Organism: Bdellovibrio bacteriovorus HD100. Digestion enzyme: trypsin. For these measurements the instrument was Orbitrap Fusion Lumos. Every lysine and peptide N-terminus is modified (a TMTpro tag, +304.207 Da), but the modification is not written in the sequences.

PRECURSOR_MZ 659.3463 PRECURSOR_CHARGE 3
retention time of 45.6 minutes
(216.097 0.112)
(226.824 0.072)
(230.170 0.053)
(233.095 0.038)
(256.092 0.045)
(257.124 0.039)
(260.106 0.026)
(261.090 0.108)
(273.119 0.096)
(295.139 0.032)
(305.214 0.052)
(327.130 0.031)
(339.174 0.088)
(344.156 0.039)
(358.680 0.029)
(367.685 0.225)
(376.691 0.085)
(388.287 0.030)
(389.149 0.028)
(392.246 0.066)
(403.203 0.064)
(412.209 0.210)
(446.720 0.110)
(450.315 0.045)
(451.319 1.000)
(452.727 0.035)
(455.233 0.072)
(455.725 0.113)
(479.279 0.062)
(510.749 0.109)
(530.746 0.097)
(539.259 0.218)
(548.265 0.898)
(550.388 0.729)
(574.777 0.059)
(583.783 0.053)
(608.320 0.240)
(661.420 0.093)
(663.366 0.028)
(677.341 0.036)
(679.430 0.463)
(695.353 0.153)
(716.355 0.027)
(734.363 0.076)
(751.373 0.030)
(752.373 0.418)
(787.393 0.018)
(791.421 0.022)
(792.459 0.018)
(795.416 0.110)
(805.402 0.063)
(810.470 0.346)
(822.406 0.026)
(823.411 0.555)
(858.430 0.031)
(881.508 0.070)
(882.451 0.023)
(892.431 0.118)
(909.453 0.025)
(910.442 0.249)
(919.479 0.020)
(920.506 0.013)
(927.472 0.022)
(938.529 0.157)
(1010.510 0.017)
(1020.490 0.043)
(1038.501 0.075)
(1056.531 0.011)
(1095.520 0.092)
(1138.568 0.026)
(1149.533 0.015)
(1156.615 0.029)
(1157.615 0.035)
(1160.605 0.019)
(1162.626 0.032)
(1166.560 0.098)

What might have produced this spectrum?
#1 SSESGASQGAMEVK (99%)

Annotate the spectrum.
y1: 451.319
y2: 550.388
y3: 679.430
y4: 810.470
y5: 881.508
y6: 938.529
b1: 392.246
b2: 479.279
b3: 608.320
b4: 695.353
b5: 752.373
b6: 823.411
b7: 910.442
b8: 1038.501
b9: 1095.520
b10: 1166.560
y3-H2O: 661.420
y4-H2O: 792.459
b4-H2O: 677.341
b5-H2O: 734.363
b6-H2O: 805.402
b7-H2O: 892.431
b8-H2O: 1020.490
b10-NH3: 1149.533
a6: 795.416
a7: 882.451
a8: 1010.510
a10: 1138.568
internal SQ: 216.097
internal ME-CO: 233.095
internal QGA: 257.124
internal GAM: 260.106
internal ME: 261.090
internal SQG: 273.119
internal GASQ: 344.156
internal GAME: 389.149
whole tag: 305.214

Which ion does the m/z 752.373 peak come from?
Ion: b5. m/z: 752.373. Corresponds to the first 5 residues (SSESG), charge 1+.

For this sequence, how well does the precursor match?
The calculated m/z comes out at 659.3465, for an error of -0.3 ppm.

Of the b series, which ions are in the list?
b1, b2, b3, b4, b5, b6, b7, b8, b9 and b10.

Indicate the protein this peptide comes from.
Methyl-accepting chemotaxis protein (Bd3092, Q6MIQ9), residues 292 to 305.